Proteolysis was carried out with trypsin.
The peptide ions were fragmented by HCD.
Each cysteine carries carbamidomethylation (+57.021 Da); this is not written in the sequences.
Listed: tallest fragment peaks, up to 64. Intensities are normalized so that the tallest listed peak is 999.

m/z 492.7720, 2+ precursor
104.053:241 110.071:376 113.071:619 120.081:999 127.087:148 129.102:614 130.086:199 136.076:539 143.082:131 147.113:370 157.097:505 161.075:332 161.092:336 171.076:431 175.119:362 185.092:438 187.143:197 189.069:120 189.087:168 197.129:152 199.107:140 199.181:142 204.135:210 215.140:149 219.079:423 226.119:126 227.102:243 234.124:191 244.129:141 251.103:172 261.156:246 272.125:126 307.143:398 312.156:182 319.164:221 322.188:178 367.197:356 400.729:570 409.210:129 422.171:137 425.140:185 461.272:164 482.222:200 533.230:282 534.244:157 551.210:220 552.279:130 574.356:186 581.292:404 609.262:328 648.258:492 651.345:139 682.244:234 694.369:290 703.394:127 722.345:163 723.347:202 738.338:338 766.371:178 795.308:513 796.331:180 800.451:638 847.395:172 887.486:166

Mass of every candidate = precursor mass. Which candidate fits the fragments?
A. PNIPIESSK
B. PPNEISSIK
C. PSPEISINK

The answer is C. The b and y ion matches total 2 for A, 2 for B and 9 for C.

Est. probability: 99%
Assigned peaks:
y1-H2O	129.102
y1-NH3	130.086
y1	147.113
a2	157.097
b2	185.092
y2-NH3	244.129
y2	261.156
y7(2+)	400.729
y4	461.272
y5	574.356
y6	703.394
y7	800.451
y8	887.486